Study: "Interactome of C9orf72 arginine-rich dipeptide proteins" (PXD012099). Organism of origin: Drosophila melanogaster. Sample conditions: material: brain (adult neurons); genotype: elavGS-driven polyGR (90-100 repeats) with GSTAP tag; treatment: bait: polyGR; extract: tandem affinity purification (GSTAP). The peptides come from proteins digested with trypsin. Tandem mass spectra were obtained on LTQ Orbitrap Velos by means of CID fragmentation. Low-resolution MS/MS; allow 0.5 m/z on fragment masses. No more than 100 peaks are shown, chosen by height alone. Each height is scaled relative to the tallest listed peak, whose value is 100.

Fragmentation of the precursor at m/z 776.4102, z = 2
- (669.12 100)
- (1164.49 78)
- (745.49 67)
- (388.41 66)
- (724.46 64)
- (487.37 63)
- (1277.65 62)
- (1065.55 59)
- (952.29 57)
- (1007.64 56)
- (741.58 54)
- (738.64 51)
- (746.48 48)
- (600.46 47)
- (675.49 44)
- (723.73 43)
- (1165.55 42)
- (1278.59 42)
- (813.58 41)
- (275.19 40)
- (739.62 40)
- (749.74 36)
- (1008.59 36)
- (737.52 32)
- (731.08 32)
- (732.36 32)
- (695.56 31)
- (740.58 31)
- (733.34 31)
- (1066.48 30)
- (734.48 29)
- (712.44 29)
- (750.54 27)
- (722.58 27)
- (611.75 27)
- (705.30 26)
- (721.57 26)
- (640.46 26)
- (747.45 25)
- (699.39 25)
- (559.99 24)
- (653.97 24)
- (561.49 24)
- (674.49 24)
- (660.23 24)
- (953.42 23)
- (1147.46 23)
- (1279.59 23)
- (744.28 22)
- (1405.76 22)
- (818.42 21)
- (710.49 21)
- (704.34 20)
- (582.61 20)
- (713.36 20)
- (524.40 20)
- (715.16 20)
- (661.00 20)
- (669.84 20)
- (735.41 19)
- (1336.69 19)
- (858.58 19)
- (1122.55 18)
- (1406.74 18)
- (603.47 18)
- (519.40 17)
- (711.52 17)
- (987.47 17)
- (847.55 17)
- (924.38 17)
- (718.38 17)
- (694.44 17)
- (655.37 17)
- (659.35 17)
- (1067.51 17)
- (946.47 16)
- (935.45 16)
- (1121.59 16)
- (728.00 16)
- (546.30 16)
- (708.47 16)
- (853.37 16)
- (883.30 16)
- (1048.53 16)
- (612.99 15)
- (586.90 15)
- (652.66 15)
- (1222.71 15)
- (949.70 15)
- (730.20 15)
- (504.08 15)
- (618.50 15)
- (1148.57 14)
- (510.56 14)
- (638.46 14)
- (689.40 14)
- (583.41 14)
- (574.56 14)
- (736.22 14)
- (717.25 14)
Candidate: SQNTNH(cam)NVIVIGAK [high]
Molecular formula: C65H110N22O22; Precursor mass error: -6.9 ppm; Explained intensity: 34%; Measured neutral mass: 1550.806 Da
Labelled peaks: 275.19 = y3 +GAK, 388.41 = y4 +I, 487.37 = y5 +V, 600.46 = y6 +I, 699.39 = y7 +V, 813.58 = y8 +N, 1007.64 = y9 +H(cam), 1121.59 = y10 +N, 561.49 = y10++, 1222.71 = y11 +T, 1336.69 = y12 +N, 669.12 = y12++, 853.37 = b7, 1065.55 = b9 +VI, 1164.49 = b10 +V, 1277.65 = b11 +I, 1405.76 = b13 +GA, 935.45 = b8-NH3, 1048.53 = b9-NH3, 1008.59 = y9 M+1, 1066.48 = b9 M+1, 1165.55 = b10 M+1, 1278.59 = b11 M+1, 1406.74 = b13 M+1